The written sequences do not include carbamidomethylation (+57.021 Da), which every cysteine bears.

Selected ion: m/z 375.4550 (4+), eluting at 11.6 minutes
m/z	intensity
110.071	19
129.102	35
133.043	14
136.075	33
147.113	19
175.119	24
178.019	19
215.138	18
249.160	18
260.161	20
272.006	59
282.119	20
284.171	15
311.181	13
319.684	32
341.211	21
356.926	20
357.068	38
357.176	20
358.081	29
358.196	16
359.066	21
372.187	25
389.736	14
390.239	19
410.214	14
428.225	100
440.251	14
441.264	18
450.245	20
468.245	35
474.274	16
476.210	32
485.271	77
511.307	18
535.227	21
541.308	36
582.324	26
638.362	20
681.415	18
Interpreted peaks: [(175.119, "y1"), (511.307, "y4"), (681.415, "y6"), (341.211, "y6(2+)"), (389.736, "y7(2+)"), (260.161, "y7(3+)"), (474.274, "b4"), (110.071, "Imm-H"), (133.043, "Imm-C(cam)")]
Suggested sequence: KVM[Oxidation]VCSPGLAHKR [0.90]
Modifications: oxidation on M3
Elemental formula: C63H111N21O17S2
Calculated monoisotopic mass: 1497.7908 Da
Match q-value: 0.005
Neutral mass: 1497.791 Da
Order not fixed by the main ion series: K1-V4, C5-S6, G8-L9, A10-K12
Likely also present: KENLPISGHK, charge 3, m/z 374.88; its peaks: y1 147.113, y2 284.171, b3 372.187, y4 428.225, b4 485.271, y5 541.308, b5 582.324, y6 638.362

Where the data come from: Metaproteomic analysis of biological traces recovered from historical garments to identify proteins from humans, microbes and other organisms. Thirteen textile samples were analysed. Recorded for this sample: material: biological traces on historical clothing; extract: SDS-PAGE single band, trypsin digest. Proteolysis: trypsin. Data acquired on Orbitrap Astral.